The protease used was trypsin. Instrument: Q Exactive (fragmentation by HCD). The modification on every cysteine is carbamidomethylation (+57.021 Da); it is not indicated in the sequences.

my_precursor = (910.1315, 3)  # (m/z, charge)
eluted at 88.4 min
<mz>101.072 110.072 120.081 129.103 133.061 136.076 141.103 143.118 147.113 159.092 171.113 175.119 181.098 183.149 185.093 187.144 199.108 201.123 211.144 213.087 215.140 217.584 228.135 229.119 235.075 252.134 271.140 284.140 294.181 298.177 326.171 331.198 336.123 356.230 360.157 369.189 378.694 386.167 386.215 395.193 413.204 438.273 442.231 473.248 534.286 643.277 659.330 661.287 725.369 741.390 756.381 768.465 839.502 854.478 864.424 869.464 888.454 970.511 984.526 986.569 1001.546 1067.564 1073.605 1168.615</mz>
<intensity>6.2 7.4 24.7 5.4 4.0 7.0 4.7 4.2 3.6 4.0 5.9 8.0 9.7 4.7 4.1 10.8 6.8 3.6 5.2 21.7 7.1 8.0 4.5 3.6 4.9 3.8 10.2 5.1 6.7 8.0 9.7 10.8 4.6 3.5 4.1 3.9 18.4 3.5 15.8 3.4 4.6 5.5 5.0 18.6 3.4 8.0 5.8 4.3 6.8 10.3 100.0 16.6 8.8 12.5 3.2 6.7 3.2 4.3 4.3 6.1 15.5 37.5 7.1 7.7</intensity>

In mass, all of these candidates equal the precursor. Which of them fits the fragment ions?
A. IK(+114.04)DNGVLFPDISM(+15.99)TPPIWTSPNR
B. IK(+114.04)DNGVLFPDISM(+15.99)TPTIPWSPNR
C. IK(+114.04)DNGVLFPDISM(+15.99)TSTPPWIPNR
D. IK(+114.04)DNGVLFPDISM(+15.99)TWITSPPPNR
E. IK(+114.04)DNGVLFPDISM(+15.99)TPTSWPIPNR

Final answer: B, IK(+114.04)DNGVLFPDISM(+15.99)TPTIPWSPNR.

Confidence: 99%
Peak labels: y1 (175.119); y3 (386.215); y4 (473.248); y5 (659.330); y6 (756.381); y6²⁺ (378.694); y7 (869.464); y8 (970.511); y9 (1067.564); y9²⁺ (534.286); y10 (1168.615); y15²⁺ (864.424); b2 (356.230); b6 (741.390); b7 (854.478); b8 (1001.546); y3-NH3 (369.189); b8-NH3 (984.526); internal TP-CO (171.113); internal TP-H2O (181.098); internal IP-CO (183.149); internal SP (185.093); internal TI-CO (187.144); internal TP (199.108); internal IS (201.123); internal IP (211.144); internal PD (213.087); internal TI (215.140); internal DI (229.119); internal SM(+15.99) (235.075); internal NGV (271.140); internal PW (284.140); internal PDI (326.171); internal SM(+15.99)T (336.123); internal FPD (360.157); internal DNGV (386.167); internal PDIS (413.204); internal PDISM(+15.99)T (661.287); immonium F (120.081); immonium W (159.092)